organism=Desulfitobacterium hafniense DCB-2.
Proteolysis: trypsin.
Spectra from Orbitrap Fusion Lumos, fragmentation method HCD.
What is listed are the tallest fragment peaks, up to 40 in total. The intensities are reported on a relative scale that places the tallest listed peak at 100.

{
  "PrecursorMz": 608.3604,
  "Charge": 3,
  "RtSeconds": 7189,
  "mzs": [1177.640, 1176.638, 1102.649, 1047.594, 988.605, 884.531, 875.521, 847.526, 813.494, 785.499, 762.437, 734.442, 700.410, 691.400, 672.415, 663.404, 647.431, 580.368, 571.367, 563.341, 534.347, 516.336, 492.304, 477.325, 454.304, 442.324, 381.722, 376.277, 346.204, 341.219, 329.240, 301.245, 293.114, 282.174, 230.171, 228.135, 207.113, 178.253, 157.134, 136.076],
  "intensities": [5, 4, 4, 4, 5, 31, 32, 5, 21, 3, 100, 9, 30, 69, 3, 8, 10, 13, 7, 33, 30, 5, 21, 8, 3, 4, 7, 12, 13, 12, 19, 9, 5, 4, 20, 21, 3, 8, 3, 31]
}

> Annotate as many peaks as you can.
376.28 -> y1 +K[+229.1629], 477.33 -> y2 +T, 534.35 -> y3 +G, 647.43 -> y4 +L, 329.24 -> b1 +[+229.1629]-V, 442.32 -> b2 +I, 571.37 -> b3 +E, 700.41 -> b4 +E, 813.49 -> b5 +L, 884.53 -> b6 +A, 1047.59 -> b7 +Y, 1176.64 -> b8 +E, 516.34 -> y3-H2O, 301.25 -> a1, 672.42 -> a4, 785.50 -> a5, 136.08 -> imm(Y), 230.17 -> whole tag

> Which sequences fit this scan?
[+229.1629]-VIEELAYELGTK[+229.1629]
Reliability: 99%

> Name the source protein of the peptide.
Molybdopterin oxidoreductase (Dhaf_3153, B8G1C3), residues 289 to 300.

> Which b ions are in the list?
b1, b2, b3, b4, b5, b6, b7 and b8.

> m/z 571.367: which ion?
The m/z 571.367 peak is b3, meaning the first 3 residues (VIE), charge 1+.